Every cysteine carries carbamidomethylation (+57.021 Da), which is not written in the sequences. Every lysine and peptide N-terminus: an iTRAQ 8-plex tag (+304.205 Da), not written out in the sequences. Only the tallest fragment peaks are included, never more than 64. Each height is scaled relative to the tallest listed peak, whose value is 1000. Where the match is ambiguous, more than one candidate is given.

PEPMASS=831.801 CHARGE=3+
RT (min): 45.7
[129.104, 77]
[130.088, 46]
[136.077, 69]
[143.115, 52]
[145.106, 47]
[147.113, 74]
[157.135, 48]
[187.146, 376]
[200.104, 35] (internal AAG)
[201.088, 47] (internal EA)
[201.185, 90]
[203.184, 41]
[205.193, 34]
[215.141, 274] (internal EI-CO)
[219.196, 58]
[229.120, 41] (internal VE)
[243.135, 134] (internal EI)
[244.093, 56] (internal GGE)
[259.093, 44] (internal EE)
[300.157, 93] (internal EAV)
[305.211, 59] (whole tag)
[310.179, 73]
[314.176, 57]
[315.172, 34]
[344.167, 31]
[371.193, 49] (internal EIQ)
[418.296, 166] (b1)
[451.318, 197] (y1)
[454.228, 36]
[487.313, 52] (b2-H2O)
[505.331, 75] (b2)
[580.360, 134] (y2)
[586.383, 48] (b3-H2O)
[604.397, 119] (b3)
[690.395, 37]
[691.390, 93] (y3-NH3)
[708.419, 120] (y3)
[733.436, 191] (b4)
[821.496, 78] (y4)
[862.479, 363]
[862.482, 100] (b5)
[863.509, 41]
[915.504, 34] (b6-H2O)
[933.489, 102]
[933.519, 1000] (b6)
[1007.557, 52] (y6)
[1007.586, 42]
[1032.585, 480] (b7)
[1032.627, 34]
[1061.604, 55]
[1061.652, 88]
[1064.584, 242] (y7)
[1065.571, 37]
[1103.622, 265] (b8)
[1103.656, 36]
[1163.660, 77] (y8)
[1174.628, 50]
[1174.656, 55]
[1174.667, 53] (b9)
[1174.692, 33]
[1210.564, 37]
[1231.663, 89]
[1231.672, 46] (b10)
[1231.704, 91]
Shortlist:
1. LSVEEAVAAGVVGGEIQEK: very high
Monoisotopic mass: 2492.3947 Da; Intensity explained: 65%; Neutral mass: 2492.381 Da

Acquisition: The sample is from Felis catus. Sample details: time: 7 days post-infection. Proteolysis was carried out with trypsin. Acquisition instrument: TripleTOF 5600.